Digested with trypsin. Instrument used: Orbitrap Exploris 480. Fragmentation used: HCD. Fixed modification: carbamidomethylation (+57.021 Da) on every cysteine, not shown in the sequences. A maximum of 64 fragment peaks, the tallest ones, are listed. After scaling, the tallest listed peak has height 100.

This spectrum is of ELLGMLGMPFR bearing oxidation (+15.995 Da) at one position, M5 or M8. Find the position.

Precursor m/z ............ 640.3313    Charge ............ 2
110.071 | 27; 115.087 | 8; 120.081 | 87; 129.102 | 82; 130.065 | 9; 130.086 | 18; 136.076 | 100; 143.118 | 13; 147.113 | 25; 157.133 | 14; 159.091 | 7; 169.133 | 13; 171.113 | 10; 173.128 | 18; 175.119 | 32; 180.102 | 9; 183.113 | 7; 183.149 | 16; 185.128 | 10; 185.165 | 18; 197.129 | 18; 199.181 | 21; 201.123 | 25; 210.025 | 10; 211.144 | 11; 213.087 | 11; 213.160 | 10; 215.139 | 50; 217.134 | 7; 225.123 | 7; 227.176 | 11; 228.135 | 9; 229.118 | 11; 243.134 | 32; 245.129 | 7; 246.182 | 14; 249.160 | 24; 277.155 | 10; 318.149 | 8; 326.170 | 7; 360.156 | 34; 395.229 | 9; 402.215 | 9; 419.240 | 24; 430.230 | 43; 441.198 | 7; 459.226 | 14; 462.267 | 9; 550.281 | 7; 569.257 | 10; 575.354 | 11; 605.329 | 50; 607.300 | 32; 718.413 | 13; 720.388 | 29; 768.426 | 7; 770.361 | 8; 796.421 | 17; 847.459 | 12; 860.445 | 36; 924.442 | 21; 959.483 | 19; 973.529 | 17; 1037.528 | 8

For y4 at 550.281, y5 at 607.300 and y6 at 720.388, M5 gives a match and placement on M8 gives none. site: M5 | peptide: ELLGM[+15.9949]LGMPFR.

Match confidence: 99%
Fragment assignments: 120.081 -> imm. F | 175.119 -> y1 | 215.139 -> a2 | 225.123 -> b2-H2O | 243.134 -> b2 | 318.149 -> int. LGM[+15.9949] | 395.229 -> b4-H2O | 402.215 -> y3-NH3 | 419.240 -> y3 | 550.281 -> y4 | 607.300 -> y5 | 720.388 -> y6 | 860.445 -> y8-CH4SO | 924.442 -> y8 | 973.529 -> y9-CH4SO | 1037.528 -> y9